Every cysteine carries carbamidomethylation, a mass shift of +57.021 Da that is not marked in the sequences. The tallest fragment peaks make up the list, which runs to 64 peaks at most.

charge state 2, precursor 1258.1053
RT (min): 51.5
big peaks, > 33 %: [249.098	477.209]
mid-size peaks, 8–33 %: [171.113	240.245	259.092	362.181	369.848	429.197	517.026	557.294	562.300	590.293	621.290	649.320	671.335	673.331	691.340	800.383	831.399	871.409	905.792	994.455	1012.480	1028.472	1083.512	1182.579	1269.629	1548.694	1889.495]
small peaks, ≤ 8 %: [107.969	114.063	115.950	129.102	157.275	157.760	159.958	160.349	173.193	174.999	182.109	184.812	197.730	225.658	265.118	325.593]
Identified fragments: y1-H2O 129.102 | internal AV 171.113 | b2 249.098 | internal TY 265.118 | b3 362.181 | b4 477.209 | y5-CH4SO 557.294 | a5 562.300 | b5 590.293 | y5 621.290 | y6-CH4SO 671.335 | b6-H2O 673.331 | b6 691.340 | y7-CH4SO 800.383 | b8-H2O 831.399 | y8-CH4SO 871.409 | b9-H2O 994.455 | b9 1012.480 | b10 1083.512 | b11 1182.579 | y12-CH4SO 1269.629
Top candidate: [Glu->pyro-Glu]-EHIDLTGTYAVVGEIAENPETM[Oxidation]K
Assignment confidence: very low
Also possible: none

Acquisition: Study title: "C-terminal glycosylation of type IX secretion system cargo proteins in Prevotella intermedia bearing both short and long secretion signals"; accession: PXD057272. Source species: Prevotella intermedia ATCC 25611 = DSM 20706. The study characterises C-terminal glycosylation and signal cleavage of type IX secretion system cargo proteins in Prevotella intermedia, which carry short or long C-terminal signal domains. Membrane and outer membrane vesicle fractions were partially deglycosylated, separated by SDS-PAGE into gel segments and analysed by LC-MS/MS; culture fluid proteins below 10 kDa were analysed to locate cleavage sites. Conditions of this sample: strain: ATCC 25611; medium: brain-heart infusion and tryptic soy broth with hemin, vitamin K and cysteine; time: 24 h growth. Cleavage enzyme: trypsin. Note that the instrument was Orbitrap Fusion Lumos.